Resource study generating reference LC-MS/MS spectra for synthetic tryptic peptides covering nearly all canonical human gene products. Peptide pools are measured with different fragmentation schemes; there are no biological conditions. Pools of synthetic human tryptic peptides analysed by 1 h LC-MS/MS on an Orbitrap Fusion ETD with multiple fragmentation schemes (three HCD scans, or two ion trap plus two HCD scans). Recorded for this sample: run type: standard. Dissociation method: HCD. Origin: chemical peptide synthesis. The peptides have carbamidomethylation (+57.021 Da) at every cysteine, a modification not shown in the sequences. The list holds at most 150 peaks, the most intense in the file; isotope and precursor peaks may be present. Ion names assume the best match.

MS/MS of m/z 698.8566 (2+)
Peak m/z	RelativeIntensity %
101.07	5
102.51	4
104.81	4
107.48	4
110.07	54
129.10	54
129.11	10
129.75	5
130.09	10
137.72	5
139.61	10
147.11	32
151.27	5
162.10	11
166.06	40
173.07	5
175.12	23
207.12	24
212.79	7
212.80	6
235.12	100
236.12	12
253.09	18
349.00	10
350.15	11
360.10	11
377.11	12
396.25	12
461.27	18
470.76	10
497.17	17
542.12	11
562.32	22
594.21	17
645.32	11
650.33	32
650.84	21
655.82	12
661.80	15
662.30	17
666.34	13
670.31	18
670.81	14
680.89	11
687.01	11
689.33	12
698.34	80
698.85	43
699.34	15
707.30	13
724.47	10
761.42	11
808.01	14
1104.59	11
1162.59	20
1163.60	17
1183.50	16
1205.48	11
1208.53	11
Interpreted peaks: 147.11 y1 +K, 461.27 y4 +TNV, 562.32 y5 +T, 1162.59 y10, 650.33 y11++ +H, 235.12 b2 +PH, 350.15 b3 +D, 594.21 b5 +ED, 707.30 b6 +I, 129.10 y1-H2O, 130.09 y1-NH3, 207.12 a2, 253.09 int. HD, 360.10 int. DED, 110.07 imm(H), 236.12 b2 M+1
Top hit: PHDEDIKTTNVK, firm, 99%
Modified residues: none | Elemental formula: C59H97N17O22 | Precursor mass error: -0.5 ppm | Explained intensity: 43% | Bonds covered: 8 of 11 | Measured neutral mass: 1395.699 Da | Stretches of unproven order: E4-D5, T9-V11